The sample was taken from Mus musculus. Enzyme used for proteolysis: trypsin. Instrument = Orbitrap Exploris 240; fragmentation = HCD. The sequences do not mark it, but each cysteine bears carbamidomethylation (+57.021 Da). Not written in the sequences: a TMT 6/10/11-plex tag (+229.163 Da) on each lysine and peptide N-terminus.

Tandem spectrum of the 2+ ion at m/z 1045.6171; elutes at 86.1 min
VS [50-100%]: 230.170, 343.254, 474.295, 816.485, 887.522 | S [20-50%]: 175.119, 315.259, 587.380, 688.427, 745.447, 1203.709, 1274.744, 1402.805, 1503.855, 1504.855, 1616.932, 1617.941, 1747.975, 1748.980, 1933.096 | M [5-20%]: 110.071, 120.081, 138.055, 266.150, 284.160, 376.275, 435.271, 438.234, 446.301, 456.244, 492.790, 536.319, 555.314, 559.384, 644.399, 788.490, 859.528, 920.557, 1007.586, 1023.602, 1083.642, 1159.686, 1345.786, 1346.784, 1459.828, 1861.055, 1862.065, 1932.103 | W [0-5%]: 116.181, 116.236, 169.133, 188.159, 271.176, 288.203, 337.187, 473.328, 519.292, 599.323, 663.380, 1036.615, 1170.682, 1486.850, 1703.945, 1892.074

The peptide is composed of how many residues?
Length: 18 residues.

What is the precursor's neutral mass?
M = (m/z − 1.00728) × 2 = 2089.220 Da.

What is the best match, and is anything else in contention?
LMITGAAPVSATVLTFLR (confidence 0.99)

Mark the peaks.
175.119 y1; 288.203 y2; 435.271 y3; 536.319 y4; 920.557 y8; 1007.586 y9; 1203.709 y11; 1274.744 y12; 1345.786 y13; 1402.805 y14; 1503.855 y15; 1616.932 y16; 1747.975 y17; 343.254 b1; 474.295 b2; 587.380 b3; 688.427 b4; 745.447 b5; 816.485 b6; 887.522 b7; 1083.642 b9; 1170.682 b10; 271.176 y2-NH3; 519.292 y4-NH3; 315.259 a1; 446.301 a2; 559.384 a3; 788.490 a6; 859.528 a7; 1036.615 prec-H2O^2+; 266.150 internal-PVS-H2O; 284.160 internal-PVS; 456.244 internal-PVSAT; 555.314 internal-PVSATV; 120.081 imm F; 230.170 whole tag; 1346.784 y13 13C; 1504.855 y15 13C; 1617.941 y16 13C; 1748.980 y17 13C